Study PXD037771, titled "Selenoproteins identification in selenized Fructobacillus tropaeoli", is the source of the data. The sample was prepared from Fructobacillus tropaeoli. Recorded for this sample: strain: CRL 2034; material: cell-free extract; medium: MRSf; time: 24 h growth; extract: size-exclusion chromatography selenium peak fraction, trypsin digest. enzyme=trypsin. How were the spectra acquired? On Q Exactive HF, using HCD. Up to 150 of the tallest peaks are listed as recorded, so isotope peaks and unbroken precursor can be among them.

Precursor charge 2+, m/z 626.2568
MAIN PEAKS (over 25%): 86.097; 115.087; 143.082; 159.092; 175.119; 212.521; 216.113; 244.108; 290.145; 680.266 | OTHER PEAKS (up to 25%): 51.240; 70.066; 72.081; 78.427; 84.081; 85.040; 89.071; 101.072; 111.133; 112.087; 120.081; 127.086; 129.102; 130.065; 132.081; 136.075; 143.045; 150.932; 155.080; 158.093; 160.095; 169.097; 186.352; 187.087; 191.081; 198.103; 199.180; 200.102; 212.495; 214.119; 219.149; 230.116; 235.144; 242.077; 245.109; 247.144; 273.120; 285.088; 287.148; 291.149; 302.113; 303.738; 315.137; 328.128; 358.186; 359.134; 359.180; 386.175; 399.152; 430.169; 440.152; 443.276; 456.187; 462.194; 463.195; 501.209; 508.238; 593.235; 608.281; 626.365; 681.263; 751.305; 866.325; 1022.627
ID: AAGWDASMGDDR, 99%
Chemical formula: C50H74N16O20S | Monoisotopic mass: 1250.4986 Da | Explained intensity: 62% | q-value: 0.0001 | Protein match: ABC transporter ATP-binding protein (FTRO_0070210, A0A3F3HC81) | Position in protein: 242-253 | Protein's organism: Fructobacillus tropaeoli
Peak identities: 112.087: R-17 immonium | 115.087: a2 | 143.082: b2 | 158.093: y1-17 | 159.092: W immonium | 160.095: W immonium isotope | 175.119: y1 | 200.102: b3 | 216.113: internal GW-28 | 244.108: internal GW | 245.109: internal GW isotope | 273.120: y2-17 | 290.145: y2 | 291.149: y2 isotope | 302.113: internal WD | 359.134: internal GWD | 430.169: internal AGWD | 462.194: y4 | 463.195: y4 isotope | 501.209: b5 | 593.235: y5 | 680.266: y6 | 681.263: y6 isotope | 751.305: y7 | 866.325: y8